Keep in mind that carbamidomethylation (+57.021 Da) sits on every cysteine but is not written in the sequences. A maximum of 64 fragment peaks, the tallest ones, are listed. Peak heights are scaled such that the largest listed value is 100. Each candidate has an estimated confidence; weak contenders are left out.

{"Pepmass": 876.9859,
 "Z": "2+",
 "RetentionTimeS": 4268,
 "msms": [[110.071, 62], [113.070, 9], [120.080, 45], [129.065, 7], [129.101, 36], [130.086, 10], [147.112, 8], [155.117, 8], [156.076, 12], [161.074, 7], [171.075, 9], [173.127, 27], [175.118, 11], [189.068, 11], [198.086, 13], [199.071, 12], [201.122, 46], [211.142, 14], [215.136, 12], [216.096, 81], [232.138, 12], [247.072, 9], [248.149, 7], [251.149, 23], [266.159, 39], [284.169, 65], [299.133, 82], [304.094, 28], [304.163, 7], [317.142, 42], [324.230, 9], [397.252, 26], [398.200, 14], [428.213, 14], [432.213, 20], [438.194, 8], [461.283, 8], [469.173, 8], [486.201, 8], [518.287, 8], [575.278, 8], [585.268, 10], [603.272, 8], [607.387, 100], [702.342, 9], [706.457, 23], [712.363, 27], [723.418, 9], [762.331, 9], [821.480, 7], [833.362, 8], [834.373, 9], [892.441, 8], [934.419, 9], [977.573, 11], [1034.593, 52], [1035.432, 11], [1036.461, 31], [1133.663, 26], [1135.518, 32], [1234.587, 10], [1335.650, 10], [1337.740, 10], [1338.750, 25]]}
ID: TNTVGFVGGVDVPLIHK
Est. probability: 0.90
Mods: none
Monoisotopic mass: 1751.9570 Da
Precursor error: +0.1 ppm
Explained intensity: 68%
Bonds covered: 12 of 16
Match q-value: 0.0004
Organism: Streptomyces coelicolor
Precursor neutral mass: 1751.957 Da
Order not shown by the fragments: T1-N2, G5-F6, G9-V10, P13-L14
Assigned peaks:
m/z 147.112: y_1
m/z 284.169: y_2
m/z 397.252: y_3
m/z 607.387: y_5
m/z 706.457: y_6
m/z 821.480: y_7
m/z 977.573: y_9
m/z 1034.593: y_10
m/z 1133.663: y_11
m/z 1337.740: y_13
m/z 216.096: b_2
m/z 317.142: b_3
m/z 129.101: y_1-H2O
m/z 130.086: y_1-NH3
m/z 266.159: y_2-H2O
m/z 198.086: b_2-H2O
m/z 199.071: b_2-NH3
m/z 299.133: b_3-H2O
m/z 398.200: b_4-H2O
m/z 603.272: b_6-NH3
m/z 702.342: b_7-NH3
m/z 173.127: int. TV-CO
m/z 201.122: int. TV
m/z 211.142: int. PL
m/z 251.149: int. IH
m/z 304.163: int. VGF
m/z 461.283: int. PLIH
m/z 110.071: imm(H)
m/z 120.080: imm(F)
Probably co-isolated: GMDITVVTTATNDAEGR, 2+, precursor 875.91. Ions: y_1 175.118, b_2 189.068, y_2 232.138, b_3 304.094, y_4 432.213, y_7 762.331, y_8 833.362, y_9 934.419

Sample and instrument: Sample organism: Streptomyces coelicolor A3(2). Experimental condition: strain: A3(2); material: 70S ribosome fraction; genotype: wblC deletion mutant; treatment: tetracycline; dose: 0.25 µg/ml; time: 2 h. The proteins were cleaved with trypsin. Instrument = Q Exactive; fragmentation = HCD.